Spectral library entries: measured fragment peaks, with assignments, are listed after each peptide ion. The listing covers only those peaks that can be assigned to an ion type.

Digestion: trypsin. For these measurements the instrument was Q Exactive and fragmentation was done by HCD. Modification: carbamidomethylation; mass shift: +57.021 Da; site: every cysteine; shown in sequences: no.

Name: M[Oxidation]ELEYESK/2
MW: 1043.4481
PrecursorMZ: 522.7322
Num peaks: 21
129.102 759 y1-H2O+
130.086 332 y1-NH3+
136.076 621 imm. Y
147.113 556 y1+
213.087 140 b2-CH4SO+
216.134 183 y2-H2O+
234.145 999 y2+
243.133 141 internal EL
249.090 416 a2+
259.074 181 b2-H2O+
277.085 281 b2+
293.112 201 internal EY
326.170 131 b3-CH4SO+
345.176 293 y3-H2O+
363.186 221 y3+
390.168 224 b3+
490.731 226 p-CH4SO++
526.250 467 y4+
637.281 233 y5-H2O+
655.291 424 y5+
768.374 445 y6+
Match confidence: almost certain, 99%

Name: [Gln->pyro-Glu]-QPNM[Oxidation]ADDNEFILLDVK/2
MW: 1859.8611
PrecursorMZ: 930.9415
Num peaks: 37
120.081 90 imm. F
129.102 175 y1-H2O+
130.086 133 y1-NH3+
147.113 399 y1+
181.098 72 a2+
191.082 91 b2-H2O+
209.091 76 b2+
227.176 63 internal IL
228.171 61 y2-H2O+
246.181 703 y2+
262.085 207 internal NM[Oxidation]
323.134 999 b3+
342.201 176 internal LLD
361.207 644 y3+
406.172 61 b4-CH4SO+
448.149 75 internal NM[Oxidation]AD
470.169 711 b4+
474.292 429 y4+
541.206 187 b5+
587.375 617 y5+
592.235 174 b6-CH4SO+
656.234 134 b6+
700.459 187 y6+
707.259 85 b7-CH4SO+
771.257 69 b7+
847.530 144 y7+
898.941 93 p-CH4SO++
950.345 125 b9-CH4SO+
976.578 70 y8+
996.332 67 b9-H2O+
997.320 80 b9-NH3+
1014.342 266 b9+
1097.413 87 b10-CH4SO+
1205.643 91 y10+
1210.505 61 b11-CH4SO+
1320.669 173 y11+
1391.700 105 y12+
Match confidence: almost certain, 99%

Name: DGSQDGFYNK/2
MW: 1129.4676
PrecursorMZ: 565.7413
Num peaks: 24
120.081 585 imm. F
129.102 999 y1-H2O+
130.086 233 y1-NH3+
136.075 380 imm. Y
145.061 436 a2+
147.112 346 y1+
173.055 707 b2+
198.087 118 internal SQ-H2O
216.097 291 internal SQ
232.092 168 a3+
242.077 311 b3-H2O+
244.094 100 internal QD
244.129 379 y2-NH3+
260.088 248 b3+
261.155 860 y2+
278.112 159 internal YN
320.125 380 internal DGF
407.192 166 y3-NH3+
424.219 606 y3+
427.197 114 y7-H2O++
571.283 165 y4+
628.307 645 y5+
743.333 738 y6+
854.365 414 y7-NH3+
Match confidence: almost certain, 99%

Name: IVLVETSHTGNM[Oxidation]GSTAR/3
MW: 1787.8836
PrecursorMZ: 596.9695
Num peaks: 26
110.071 131 imm. H
161.091 69 internal TS-CO
171.076 62 internal TS-H2O
175.119 222 y1+
185.165 999 a2+
189.086 66 internal TS
213.159 695 b2+
225.097 117 internal SH
237.123 470 y5-H2O++
326.242 62 b3+
491.256 72 y5+
492.235 64 y10-CH4SO++
515.223 64 y10-H2O++
524.236 107 y10++
650.798 97 y13-CH4SO++
673.790 111 y13-H2O++
682.798 99 y13++
700.326 74 y14-CH4SO++
732.326 83 y14++
745.358 137 y8-CH4SO+
756.876 129 y15-CH4SO++
788.866 63 y15++
789.372 93 y15++ isotope
809.358 91 y8+
846.404 206 y9-CH4SO+
910.395 133 y9+
Match confidence: almost certain, 99%

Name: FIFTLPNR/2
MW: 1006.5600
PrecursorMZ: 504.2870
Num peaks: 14
120.081 999 imm. F
175.119 137 y1+
212.103 54 internal PN
231.112 47 internal FT-H2O
233.164 910 a2+
249.123 53 internal FT
261.159 210 b2+
369.187 255 y3-NH3+
386.213 331 y3+
499.298 185 y4+
600.345 346 y5+
729.401 82 y6-H2O+
747.413 949 y6+
860.493 52 y7+
Match confidence: almost certain, 99%

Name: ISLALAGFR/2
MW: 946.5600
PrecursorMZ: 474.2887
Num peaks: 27
120.081 84 imm. F
157.134 194 internal LA-CO
158.092 94 y1-NH3+
173.128 544 a2+
175.119 262 y1+
183.112 114 b2-H2O+
185.128 183 internal LA
201.123 461 b2+
242.149 41 internal LAG
272.161 208 internal SLA
296.196 253 b3-H2O+
298.210 44 internal LAL
305.160 63 y2-NH3+
314.207 67 b3+
357.247 43 a4+
362.181 103 y3-NH3+
367.234 48 b4-H2O+
379.209 221 y3+
385.243 94 b4+
433.219 125 y4-NH3+
450.245 585 y4+
546.301 46 y5-NH3+
563.329 823 y5+
634.366 999 y6+
747.450 737 y7+
816.463 81 y8-H2O+
834.482 869 y8+
Match confidence: almost certain, 99%